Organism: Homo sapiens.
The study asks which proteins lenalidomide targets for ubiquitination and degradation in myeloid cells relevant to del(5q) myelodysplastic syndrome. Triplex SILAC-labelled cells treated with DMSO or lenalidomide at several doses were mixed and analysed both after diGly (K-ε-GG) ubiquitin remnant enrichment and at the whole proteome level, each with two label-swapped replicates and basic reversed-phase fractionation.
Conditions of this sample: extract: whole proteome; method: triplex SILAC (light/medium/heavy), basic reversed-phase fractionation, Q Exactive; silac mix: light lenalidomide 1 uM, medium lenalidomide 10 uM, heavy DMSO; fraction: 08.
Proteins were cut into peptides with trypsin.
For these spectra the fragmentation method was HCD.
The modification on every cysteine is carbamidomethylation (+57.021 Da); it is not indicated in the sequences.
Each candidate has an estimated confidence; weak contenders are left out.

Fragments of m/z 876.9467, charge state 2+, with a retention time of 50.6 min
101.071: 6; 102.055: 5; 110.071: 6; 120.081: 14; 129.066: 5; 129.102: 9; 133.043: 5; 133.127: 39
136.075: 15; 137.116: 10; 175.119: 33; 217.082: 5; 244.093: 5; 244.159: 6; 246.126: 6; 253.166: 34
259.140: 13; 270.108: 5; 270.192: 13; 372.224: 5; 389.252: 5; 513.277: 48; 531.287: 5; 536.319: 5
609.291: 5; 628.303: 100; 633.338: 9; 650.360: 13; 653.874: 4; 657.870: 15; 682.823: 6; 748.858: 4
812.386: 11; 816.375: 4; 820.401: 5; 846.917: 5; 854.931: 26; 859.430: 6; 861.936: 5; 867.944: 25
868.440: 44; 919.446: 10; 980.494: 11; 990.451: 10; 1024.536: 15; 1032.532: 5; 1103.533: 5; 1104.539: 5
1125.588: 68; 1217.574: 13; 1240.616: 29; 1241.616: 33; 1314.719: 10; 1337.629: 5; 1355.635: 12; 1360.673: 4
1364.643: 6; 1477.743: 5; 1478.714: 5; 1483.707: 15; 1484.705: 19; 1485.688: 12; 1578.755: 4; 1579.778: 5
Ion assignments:
101.07	immonium Q
120.08	immonium F
175.12	y1
217.08	internal-DT
244.09	internal-QD
253.17	b2-NH3
259.14	y2-NH3
270.19	b2
372.22	y3-NH3
389.25	y3
513.28	b4
536.32	y4
609.29	b11++
628.30	b5
633.34	y5-NH3
650.36	y5
682.82	b12++
816.38	b7
820.40	y14++
867.94	precursor-H2O++
868.44	precursor-NH3++
990.45	b9
1024.54	y9
1103.53	b10
1104.54	b10 13C
1125.59	y10
1217.57	b11
1240.62	y11
1241.62	y11 13C
1337.63	y12-H2O
1355.64	y12
1364.64	b12
1483.71	y13
1484.71	y13 13C
1578.76	b14
Best hit: IRQDDTSSSINFLTR
Estimated probability: 99%
Alternative assignments: none found
Modifications: none
Theoretical neutral mass: 1751.8802 Da
Error: -0.8 ppm
Share of listed intensity explained: 71%
Backbone bonds with an ion: 12 of 14
Protein: DNA polymerase beta (POLB, P06746)
Protein's organism: Homo sapiens
Neutral mass: 1751.879 Da
Residues the ladder does not order: L13-T14